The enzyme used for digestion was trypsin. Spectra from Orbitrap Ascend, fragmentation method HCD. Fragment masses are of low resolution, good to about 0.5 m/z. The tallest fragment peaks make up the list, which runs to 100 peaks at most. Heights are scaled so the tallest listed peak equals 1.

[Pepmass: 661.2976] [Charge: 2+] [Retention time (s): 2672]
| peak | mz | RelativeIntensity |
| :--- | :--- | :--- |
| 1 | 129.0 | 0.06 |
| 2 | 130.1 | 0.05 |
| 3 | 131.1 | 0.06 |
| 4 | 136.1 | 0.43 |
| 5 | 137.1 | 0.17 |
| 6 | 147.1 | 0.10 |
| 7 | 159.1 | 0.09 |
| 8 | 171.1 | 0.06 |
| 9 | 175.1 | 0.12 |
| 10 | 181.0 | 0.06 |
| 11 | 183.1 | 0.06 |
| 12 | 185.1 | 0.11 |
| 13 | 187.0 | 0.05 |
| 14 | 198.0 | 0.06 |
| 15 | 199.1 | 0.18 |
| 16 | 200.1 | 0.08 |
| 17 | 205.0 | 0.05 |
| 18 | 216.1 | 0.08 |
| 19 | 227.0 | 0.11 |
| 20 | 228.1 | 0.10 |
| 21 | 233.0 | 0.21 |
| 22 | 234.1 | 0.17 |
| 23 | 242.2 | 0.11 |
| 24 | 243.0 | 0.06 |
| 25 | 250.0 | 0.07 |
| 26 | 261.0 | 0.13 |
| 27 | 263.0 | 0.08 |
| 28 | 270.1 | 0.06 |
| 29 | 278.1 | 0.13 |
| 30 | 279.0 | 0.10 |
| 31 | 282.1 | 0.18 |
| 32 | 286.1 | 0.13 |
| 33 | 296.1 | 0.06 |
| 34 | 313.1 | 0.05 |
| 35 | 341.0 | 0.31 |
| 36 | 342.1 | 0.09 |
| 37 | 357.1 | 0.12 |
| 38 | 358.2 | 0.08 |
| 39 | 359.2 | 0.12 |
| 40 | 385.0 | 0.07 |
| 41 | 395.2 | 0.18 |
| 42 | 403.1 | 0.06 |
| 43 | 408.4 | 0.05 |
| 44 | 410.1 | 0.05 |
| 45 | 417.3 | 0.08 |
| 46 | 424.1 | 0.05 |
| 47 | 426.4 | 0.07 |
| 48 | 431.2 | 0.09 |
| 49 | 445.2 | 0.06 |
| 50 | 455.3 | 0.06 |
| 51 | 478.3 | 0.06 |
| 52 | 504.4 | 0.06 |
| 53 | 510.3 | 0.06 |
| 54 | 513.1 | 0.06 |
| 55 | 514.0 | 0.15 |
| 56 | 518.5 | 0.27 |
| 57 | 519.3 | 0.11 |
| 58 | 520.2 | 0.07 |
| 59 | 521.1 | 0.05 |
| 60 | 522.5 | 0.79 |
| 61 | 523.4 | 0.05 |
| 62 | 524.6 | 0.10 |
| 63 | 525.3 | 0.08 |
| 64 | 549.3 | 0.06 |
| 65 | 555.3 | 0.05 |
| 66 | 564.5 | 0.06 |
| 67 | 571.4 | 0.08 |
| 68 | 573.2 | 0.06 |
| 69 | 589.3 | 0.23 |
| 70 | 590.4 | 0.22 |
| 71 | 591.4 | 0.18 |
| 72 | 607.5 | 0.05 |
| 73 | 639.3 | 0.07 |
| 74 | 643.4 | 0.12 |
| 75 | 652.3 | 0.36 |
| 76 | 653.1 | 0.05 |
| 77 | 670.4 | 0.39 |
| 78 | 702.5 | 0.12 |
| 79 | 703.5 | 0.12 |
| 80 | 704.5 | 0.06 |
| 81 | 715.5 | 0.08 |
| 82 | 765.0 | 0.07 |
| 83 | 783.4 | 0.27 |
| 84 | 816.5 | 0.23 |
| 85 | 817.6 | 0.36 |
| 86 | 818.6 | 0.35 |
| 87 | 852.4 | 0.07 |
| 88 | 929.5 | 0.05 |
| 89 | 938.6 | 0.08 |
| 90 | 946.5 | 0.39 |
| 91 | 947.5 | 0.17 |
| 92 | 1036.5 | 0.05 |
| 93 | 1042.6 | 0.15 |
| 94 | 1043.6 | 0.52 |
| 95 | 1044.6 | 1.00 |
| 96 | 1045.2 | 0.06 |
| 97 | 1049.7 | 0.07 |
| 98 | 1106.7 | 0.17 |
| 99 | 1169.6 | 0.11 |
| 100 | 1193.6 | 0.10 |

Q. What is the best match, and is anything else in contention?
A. QSC[Carbamidomethyl]YLC[Carbamidomethyl]DLPR[Label:13C(6)15N(4)] [confident]

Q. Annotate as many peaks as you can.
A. 185.1 is y(1) | 282.1 is y(2) | 395.2 is y(3) | 510.3 is y(4) | 670.4 is y(5) | 783.4 is y(6) | 946.5 is y(7) | 1106.7 is y(8) | 1193.6 is y(9) | 216.1 is b(2) | 929.5 is y(7)-17 | 198.0 is b(2)-18 | 199.1 is b(2)-17 | 359.2 is b(3)-17 | 136.1 is Y immonium | 947.5 is y(7) M+1

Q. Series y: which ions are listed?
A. y1, y2, y3, y4, y5, y6, y7, y8 and y9.